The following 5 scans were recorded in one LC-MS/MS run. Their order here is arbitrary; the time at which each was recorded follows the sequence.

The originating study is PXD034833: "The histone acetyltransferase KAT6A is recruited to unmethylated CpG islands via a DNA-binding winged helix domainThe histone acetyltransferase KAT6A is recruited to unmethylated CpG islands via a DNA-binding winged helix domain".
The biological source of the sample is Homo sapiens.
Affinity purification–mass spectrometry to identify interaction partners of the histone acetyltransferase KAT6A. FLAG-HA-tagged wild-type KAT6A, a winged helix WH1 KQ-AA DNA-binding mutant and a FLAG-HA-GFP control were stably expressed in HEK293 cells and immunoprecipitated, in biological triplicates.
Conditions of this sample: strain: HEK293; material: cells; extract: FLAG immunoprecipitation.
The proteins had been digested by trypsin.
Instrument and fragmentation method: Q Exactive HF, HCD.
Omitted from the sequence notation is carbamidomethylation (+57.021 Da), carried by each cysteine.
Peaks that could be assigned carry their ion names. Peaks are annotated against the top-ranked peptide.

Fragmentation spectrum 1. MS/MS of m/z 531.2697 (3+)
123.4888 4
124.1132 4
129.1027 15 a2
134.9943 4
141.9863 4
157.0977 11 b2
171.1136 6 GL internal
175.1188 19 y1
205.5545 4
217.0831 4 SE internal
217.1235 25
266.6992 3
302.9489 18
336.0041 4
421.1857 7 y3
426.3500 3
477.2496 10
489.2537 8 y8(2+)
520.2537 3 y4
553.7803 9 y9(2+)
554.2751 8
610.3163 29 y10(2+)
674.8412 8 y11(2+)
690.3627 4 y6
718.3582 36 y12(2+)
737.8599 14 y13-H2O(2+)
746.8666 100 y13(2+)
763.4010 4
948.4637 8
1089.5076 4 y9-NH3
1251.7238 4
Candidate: VGSEIERMGLVMDR (confidence 99%)
Retention time: 57.9 min

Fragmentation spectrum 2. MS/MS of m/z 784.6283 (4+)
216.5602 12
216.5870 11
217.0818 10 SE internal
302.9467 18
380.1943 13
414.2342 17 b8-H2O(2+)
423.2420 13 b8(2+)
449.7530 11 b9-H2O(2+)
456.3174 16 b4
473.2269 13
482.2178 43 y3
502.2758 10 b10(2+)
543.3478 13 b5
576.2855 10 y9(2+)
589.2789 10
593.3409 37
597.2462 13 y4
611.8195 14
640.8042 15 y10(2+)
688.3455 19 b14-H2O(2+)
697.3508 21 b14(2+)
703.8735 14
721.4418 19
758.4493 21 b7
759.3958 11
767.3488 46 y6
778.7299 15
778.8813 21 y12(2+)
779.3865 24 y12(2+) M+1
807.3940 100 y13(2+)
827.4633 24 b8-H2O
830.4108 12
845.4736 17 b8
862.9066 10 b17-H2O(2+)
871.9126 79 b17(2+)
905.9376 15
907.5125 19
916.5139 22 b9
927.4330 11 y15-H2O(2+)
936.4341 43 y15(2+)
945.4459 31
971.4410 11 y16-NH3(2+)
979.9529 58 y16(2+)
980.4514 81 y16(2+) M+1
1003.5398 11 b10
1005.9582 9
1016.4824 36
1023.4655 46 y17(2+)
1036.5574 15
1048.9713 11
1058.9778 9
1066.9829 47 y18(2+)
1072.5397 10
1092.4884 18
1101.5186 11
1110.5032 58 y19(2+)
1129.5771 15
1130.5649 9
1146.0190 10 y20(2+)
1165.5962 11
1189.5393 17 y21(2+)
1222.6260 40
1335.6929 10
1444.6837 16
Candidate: KITLSSQSASSSSEEGYLERIDGLDFCR (confidence 99%)
Probable second peptide in the scan: RMATEVAADALGEEWKGYVVR (3+, m/z 784.40): b5 = 589.2789, y5 = 593.3409, y6 = 721.4418, y7 = 907.5125, b9 = 945.4459, b10 = 1016.4824, y8 = 1036.5574, y9 = 1165.5962, y10 = 1222.6260, b14 = 1444.6837
Retention time: 65.6 min

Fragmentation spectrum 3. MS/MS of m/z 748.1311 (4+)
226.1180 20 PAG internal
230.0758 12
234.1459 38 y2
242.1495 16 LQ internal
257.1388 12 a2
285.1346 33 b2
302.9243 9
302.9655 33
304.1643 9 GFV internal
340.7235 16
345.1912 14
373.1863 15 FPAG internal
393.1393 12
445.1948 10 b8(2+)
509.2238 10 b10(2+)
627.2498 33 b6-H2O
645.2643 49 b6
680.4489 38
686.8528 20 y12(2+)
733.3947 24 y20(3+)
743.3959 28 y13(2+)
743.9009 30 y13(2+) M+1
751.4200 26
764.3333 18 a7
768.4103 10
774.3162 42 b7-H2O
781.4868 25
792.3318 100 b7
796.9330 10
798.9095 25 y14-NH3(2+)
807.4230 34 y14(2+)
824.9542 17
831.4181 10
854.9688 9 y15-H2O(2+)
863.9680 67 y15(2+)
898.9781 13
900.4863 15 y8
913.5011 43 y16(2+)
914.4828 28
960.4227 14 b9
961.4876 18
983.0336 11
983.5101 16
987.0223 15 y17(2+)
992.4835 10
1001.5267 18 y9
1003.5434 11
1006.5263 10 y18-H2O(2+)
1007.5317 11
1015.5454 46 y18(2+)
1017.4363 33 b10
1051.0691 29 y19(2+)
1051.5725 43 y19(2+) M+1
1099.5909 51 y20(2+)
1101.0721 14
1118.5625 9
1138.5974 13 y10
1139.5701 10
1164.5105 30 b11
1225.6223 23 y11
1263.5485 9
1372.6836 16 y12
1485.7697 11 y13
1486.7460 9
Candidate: HFTDGSFPAGFVLQLFSHTQLRGPDSK (confidence 99%)
Retention time: 74.6 min

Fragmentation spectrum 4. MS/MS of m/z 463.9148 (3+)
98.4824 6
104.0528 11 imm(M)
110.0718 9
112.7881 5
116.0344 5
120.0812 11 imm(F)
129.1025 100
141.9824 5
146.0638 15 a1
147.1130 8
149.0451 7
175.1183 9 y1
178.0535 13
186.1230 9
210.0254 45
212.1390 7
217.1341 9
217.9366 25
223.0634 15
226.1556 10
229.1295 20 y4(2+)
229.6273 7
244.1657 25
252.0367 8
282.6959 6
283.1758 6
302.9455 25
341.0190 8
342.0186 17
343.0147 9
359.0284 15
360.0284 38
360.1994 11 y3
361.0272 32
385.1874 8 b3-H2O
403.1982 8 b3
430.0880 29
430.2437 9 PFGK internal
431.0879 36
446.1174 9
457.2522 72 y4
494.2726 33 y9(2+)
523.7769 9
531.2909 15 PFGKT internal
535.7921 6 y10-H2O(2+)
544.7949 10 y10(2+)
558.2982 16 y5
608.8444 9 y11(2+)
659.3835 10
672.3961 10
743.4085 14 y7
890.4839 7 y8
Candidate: [+42.0106]-MKTPFGKTPGQR (confidence 95%)
Retention time: 45.5 min

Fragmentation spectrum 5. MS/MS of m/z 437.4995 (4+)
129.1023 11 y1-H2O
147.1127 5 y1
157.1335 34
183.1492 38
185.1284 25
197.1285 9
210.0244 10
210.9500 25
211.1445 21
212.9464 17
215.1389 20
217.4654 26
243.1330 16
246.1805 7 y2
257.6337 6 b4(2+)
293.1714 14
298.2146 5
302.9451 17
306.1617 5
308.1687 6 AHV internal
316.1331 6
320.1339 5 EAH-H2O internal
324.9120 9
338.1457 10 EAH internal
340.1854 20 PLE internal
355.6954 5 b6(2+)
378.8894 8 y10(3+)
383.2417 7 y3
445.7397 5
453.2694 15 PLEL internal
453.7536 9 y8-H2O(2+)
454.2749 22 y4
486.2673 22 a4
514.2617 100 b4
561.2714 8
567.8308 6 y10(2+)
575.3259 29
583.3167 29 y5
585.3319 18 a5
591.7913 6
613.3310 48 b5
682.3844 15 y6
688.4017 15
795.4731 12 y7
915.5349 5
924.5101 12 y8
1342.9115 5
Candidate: VREEVPLELVEAHVK (confidence 99%)
Retention time: 58.8 min